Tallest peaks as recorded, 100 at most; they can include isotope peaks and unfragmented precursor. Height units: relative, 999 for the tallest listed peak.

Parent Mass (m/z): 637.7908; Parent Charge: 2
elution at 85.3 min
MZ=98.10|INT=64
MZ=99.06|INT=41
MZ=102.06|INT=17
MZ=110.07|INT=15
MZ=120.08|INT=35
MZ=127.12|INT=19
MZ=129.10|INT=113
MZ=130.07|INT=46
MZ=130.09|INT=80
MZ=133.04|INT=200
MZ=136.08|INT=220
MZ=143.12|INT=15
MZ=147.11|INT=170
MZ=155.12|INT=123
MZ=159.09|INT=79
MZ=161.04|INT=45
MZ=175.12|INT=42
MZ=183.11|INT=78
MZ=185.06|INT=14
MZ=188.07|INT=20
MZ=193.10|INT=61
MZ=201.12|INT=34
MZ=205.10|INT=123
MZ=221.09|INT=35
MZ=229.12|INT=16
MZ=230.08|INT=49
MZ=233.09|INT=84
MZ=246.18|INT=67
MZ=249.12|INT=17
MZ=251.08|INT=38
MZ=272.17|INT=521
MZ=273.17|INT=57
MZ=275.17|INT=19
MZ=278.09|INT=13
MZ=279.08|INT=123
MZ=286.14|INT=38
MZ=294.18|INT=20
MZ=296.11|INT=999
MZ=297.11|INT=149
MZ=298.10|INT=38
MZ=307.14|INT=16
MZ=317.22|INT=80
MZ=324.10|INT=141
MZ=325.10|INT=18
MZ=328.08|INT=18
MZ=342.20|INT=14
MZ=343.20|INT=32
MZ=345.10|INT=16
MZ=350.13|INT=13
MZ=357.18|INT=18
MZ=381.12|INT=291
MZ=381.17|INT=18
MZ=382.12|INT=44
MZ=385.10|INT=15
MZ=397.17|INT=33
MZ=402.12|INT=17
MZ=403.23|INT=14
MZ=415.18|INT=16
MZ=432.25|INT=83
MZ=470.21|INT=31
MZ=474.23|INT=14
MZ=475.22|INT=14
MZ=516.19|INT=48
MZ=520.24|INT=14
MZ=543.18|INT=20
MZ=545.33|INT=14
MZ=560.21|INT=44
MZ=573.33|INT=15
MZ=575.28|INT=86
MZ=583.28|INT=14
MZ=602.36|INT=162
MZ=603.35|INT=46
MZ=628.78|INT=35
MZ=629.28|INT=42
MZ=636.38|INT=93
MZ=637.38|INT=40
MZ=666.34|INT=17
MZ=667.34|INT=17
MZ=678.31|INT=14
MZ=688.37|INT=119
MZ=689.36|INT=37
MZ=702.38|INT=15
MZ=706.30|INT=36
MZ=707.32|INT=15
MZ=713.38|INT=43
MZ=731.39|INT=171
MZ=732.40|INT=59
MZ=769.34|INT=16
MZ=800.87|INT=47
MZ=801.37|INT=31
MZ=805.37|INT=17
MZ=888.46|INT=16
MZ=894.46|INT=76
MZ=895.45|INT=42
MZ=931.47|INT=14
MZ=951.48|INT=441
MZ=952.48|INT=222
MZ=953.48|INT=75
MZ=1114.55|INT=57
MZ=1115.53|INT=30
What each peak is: 102.06 -> imm(E), 129.10 -> y1-H2O, 130.09 -> y1-NH3, 133.04 -> a1, 136.08 -> imm(Y), 147.11 -> y1, 193.10 -> internal-YG-CO, 201.12 -> internal-ID-CO, 221.09 -> internal-YG, 229.12 -> internal-ID, 246.18 -> y2, 286.14 -> internal-GID, 296.11 -> a2, 297.11 -> a2 M+1, 317.22 -> y3, 324.10 -> b2, 325.10 -> b2 M+1, 350.13 -> internal-GYE, 357.18 -> internal-GIDA, 381.12 -> b3, 382.12 -> b3 M+1, 415.18 -> internal-EGID, 432.25 -> y4, 545.33 -> y5, 602.36 -> y6, 628.78 -> precursor-H2O++, 629.28 -> precursor-NH3++, 713.38 -> y7-H2O, 731.39 -> y7, 732.40 -> y7 M+1, 894.46 -> y8, 895.45 -> y8 M+1, 951.48 -> y9, 952.48 -> y9 M+1, 953.48 -> y9 M+2, 1114.55 -> y10
Assignment: C(cam)YGYEGIDAVK
P(correct): 0.99
Other contenders: none
Modifications: carbamidomethylation on C1
Formula: C56H83N13O19S
Monoisotopic mass: 1273.5649 Da
Intensity explained: 60%
Bonds covered: 10 of 10
Observed mass: 1273.567 Da
Order taken from the database: none

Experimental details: Sample organism: Homo sapiens. Conditions of this sample: material: peripheral blood mononuclear cell nuclear extract; treatment: none (nuclear proteome); extract: nuclear extract, FASP digest; method: label-free, SAX fractionation; fraction: SAX pH 6. Acquired with HCD fragmentation.